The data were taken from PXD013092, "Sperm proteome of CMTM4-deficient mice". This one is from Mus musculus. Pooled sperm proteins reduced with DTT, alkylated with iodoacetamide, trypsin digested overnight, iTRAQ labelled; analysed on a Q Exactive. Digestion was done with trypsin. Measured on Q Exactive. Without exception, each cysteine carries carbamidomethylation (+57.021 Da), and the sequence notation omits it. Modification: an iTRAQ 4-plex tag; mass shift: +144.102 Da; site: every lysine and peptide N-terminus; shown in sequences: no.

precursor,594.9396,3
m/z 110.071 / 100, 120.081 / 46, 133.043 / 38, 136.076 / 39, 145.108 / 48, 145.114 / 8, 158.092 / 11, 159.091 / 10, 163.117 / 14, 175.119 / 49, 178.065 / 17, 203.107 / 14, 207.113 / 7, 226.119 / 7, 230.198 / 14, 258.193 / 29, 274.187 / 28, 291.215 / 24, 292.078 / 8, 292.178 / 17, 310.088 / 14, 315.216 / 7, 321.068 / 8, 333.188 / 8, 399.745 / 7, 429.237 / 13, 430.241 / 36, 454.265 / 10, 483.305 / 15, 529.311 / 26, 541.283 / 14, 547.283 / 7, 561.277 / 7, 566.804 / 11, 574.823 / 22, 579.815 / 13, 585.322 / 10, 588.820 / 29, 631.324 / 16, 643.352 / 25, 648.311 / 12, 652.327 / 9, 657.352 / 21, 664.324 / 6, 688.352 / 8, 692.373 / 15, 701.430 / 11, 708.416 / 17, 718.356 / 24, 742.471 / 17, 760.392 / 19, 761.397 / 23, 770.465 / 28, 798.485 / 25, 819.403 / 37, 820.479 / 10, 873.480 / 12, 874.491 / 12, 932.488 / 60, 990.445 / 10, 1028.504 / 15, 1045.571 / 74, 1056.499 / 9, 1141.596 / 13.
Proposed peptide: ISFCIRPGTHCCM (confidence 90%)
Molecular formula: C71[13C]3H119N22[15N]O20S4; Monoisotopic mass: 1781.7956 Da; Precursor error: +0.8 ppm; Intensity explained: 28%; From protein: Beta-defensin 41 (Defb41, Q30KP6); Protein positions: 53-65; Protein's organism: Mus musculus; Stretches of unproven order: S2-C4, I5-T9, C12-M13
Marked peaks: 110.071 (immonium H) | 120.081 (immonium F) | 133.043 (immonium C(cam)) | 145.108 (intact tag) | 230.198 (a1) | 258.193 (b1) | 292.078 (y2-H2O) | 310.088 (y2) | 579.815 (b9-H2O++) | 588.820 (b9++) | 652.327 (b4) | 657.352 (b10++)